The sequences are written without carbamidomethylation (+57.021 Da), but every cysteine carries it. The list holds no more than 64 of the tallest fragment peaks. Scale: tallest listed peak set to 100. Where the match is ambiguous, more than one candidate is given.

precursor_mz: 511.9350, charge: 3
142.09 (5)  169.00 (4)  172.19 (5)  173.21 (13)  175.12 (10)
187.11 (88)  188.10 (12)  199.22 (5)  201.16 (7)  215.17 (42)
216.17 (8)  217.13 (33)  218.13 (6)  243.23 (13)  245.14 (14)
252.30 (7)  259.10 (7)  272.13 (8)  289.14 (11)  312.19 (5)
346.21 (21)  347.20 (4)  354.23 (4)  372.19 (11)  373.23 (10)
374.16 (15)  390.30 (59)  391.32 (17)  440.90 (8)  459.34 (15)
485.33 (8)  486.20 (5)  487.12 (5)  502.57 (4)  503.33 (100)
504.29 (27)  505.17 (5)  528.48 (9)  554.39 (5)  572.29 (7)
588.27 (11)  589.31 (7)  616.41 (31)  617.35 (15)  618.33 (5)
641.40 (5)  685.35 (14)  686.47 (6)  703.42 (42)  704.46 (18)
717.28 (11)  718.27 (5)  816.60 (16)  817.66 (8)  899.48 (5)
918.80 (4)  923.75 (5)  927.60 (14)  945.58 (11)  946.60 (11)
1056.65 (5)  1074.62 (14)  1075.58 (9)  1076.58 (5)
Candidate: DVMLEELSLLTNR selected as M+1 - 90%
Monoisotopic mass: 1531.7916 Da; Share of listed intensity explained: 70%; Cleavages seen: 11 of 12; Taxon: Homo sapiens; Observed mass: 1532.783 Da (M+1 peak); Residues whose order the peaks leave open: D1-V2
What each peak is: 175.12 [y1] | 187.11 [a2] | 215.17 [b2] | 252.30 [y4++] | 272.13 [y2-NH3] | 289.14 [y2] | 346.21 [b3] | 372.19 [y3-H2O] | 390.30 [y3] | 391.32 [y3 isotope] | 459.34 [b4 or b8++] | 485.33 [y4-H2O] | 503.33 [y4] | 504.29 [y4 isotope] | 572.29 [b10++] | 588.27 [b5] | 616.41 [y5] | 617.35 [y5 isotope] | 703.42 [y6] | 704.46 [y6 isotope] | 717.28 [b6] | 718.27 [b6 isotope] | 816.60 [y7] | 817.66 [y7 isotope] | 899.48 [b8-H2O] | 927.60 [y8-H2O] | 945.58 [y8] | 1056.65 [y9-H2O] | 1074.62 [y9] | 1075.58 [y9 isotope]

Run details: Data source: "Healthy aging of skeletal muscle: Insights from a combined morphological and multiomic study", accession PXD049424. Sample: Homo sapiens. Experimental condition: material: skeletal muscle biopsy; clinical group: healthy (no neuromuscular disorder); extract: whole tissue protein lysate, tryptic digest. Proteolysis was carried out with trypsin. Instrument: Orbitrap Fusion Lumos, HCD. Fragments were measured at unit resolution, so match them within 0.5 m/z.